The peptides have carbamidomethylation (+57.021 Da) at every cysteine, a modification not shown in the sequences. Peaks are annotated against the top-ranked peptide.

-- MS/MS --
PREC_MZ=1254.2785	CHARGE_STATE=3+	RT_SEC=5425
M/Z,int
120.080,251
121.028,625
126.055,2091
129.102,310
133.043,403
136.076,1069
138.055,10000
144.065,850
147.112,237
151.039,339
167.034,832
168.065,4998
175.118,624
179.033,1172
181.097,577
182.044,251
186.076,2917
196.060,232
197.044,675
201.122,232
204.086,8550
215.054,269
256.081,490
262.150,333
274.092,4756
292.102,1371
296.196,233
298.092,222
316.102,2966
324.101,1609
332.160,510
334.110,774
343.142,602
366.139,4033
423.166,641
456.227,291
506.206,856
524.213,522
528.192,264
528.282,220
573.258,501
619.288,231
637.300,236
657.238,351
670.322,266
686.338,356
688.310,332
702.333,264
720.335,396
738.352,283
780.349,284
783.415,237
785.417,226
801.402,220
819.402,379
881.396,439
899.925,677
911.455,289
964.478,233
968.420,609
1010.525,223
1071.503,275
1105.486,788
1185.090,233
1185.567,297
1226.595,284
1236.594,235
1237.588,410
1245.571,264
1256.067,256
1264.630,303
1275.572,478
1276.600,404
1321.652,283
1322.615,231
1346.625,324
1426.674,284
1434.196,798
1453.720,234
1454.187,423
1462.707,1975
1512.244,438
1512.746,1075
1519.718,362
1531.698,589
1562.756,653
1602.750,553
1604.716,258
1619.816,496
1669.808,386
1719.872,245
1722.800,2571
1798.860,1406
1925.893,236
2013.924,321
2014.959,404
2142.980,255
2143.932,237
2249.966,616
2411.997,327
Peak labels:
- imm(C(cam)), 133.04
- imm(Y), 136.08
- y1, 175.12
- y2, 262.15
- b2, 324.10
- b3, 423.17
- b4-H2O, 506.21
- b4, 524.21
- b5-H2O, 619.29
- b5, 637.30
- b6-H2O, 720.34
- b6, 738.35
- y6, 780.35
- b7-H2O, 819.40
- y7, 881.40
- y17^2, 899.93
- y8, 968.42
- y20^2, 1071.50
- y9, 1105.49
- y23^2, 1264.63
- y11, 1275.57
- y12, 1346.63
- y26^2, 1434.20
- y27-H2O^2, 1453.72
- y27-NH3^2, 1454.19
- y27^2, 1462.71
- y28^2, 1512.24
- y28^2+i, 1512.75
- y14, 1531.70
- y29^2, 1562.76
- y15, 1602.75
- b14, 1619.82
- y31^2, 1669.81
- y17, 1798.86
- y19, 2013.92
Call: YCVTLTVGPELCLLQSQPVAGQAGLHSTACTWSR (secure, 99%)
PTMs: only the fixed ones
Chemical formula: C162H258N46O51S3
Theoretical neutral mass: 3759.8171 Da
Mass error: -0.9 ppm
Bonds covered: 21 of 33
Measured neutral mass: 3759.814 Da
Order not shown by the fragments: Y1-C2, P9-L11, C12-L14, S16-Q17, P18-V19, G21-Q22, G24-L25, A29-W32

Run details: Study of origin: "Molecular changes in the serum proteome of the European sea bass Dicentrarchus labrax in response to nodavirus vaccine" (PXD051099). Material from Dicentrarchus labrax was analysed. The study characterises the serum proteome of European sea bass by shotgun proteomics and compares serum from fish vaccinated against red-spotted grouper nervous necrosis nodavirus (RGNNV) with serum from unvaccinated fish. Sample details: material: blood serum. Proteins were subjected to digestion with trypsin. Which instrument? Orbitrap Exploris 480.